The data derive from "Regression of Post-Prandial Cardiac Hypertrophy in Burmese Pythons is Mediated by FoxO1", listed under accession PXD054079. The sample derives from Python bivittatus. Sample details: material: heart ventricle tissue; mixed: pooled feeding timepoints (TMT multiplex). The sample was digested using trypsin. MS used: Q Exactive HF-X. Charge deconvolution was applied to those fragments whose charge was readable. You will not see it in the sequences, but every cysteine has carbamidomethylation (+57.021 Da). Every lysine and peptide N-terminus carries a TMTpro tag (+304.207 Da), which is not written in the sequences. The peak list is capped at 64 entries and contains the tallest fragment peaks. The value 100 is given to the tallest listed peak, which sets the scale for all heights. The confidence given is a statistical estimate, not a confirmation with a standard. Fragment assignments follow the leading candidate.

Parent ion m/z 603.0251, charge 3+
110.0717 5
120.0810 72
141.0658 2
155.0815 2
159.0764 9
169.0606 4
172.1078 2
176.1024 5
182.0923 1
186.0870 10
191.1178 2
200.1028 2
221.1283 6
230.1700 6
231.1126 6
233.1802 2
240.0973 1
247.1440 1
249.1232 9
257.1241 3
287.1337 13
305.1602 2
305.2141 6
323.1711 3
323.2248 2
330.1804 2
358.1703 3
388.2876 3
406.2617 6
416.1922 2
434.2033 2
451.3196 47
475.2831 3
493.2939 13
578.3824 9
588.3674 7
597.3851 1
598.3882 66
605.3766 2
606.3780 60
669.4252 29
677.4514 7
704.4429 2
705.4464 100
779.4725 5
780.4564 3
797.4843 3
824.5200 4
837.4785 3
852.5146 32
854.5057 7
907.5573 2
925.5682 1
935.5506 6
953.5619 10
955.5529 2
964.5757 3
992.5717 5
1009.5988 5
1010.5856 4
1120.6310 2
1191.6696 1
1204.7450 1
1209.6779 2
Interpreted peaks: 451.3196 is y1, 598.3882 is y2, 669.4252 is y3, 797.4843 is y4, 854.5057 is y5, 955.5529 is y6, 406.2617 is b1, 493.2939 is b2, 606.3780 is b3, 705.4464 is b4, 852.5146 is b5, 953.5619 is b6, 1010.5856 is b7, 1209.6779 is b9, 779.4725 is y4-18, 780.4564 is y4-17, 837.4785 is y5-17, 475.2831 is b2-18, 588.3674 is b3-18, 935.5506 is b6-18, 992.5717 is b7-18, 1120.6310 is b8-18, 1191.6696 is b9-18, 578.3824 is a3, 677.4514 is a4, 824.5200 is a5, 925.5682 is a6, 141.0658 is int TG-18, 159.0764 is int TG, 172.1078 is int QA-28, 186.0870 is int GQ, 200.1028 is int QA, 221.1283 is int FT-28, 231.1126 is int FT-18, 247.1440 is int VF, 249.1232 is int FT, 257.1241 is int GQA, 287.1337 is int TGQ, 358.1703 is int TGQA, 434.2033 is int FTGQ, 120.0810 is F immonium, 305.2141 is intact tag
What it could be:
1) TSLVFTGQAFK	99%
Formula: C72[13C]14H137N15[15N]4O22; Explained intensity: 91%; Bonds covered: 10 of 10; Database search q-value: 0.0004; Source protein: Titin (TTN, A0A9F5I8Y1); Protein positions: 32095-32105; Taxon: Python bivittatus; Measured neutral mass: 1806.053 Da; Order taken from the database: none